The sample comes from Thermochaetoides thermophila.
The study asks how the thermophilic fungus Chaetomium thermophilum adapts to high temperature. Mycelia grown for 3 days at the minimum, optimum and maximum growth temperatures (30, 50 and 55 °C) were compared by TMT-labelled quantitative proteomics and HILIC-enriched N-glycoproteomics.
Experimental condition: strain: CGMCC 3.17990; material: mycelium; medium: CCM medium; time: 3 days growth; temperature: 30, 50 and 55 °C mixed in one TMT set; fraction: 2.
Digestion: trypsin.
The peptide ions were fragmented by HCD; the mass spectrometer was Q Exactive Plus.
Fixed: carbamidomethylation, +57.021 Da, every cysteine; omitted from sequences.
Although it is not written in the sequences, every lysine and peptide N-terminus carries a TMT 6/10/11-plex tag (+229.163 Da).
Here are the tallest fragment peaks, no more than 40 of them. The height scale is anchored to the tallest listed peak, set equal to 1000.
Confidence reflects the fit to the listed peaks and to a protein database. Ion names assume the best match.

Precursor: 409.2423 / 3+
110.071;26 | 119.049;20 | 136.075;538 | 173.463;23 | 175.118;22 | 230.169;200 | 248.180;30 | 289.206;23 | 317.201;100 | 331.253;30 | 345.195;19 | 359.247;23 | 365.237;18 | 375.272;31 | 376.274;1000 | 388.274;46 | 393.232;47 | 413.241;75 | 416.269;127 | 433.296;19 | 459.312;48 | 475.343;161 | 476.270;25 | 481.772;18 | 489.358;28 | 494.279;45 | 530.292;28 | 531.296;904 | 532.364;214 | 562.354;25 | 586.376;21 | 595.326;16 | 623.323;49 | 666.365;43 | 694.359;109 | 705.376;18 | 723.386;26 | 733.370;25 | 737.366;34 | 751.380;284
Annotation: {"376.274": "y1", "475.343": "y2", "532.364": "y3", "317.201": "b1", "416.269": "b2", "531.296": "b3", "694.359": "b4", "751.380": "b5", "359.247": "y1-NH3", "733.370": "b5-H2O", "289.206": "a1", "388.274": "a2", "666.365": "a4", "723.386": "a5", "136.075": "immonium Y", "230.169": "whole tag"}
Assignment: SVDYGVK
Confidence: firm, 99%
Molecular formula: C50[13C]8H94N10[15N]2O16 | Monoisotopic mass: 1224.7120 Da | Share of listed intensity explained: 84% | Cleavages seen: 6 of 6 | Precursor neutral mass: 1224.705 Da | Order taken from the database: none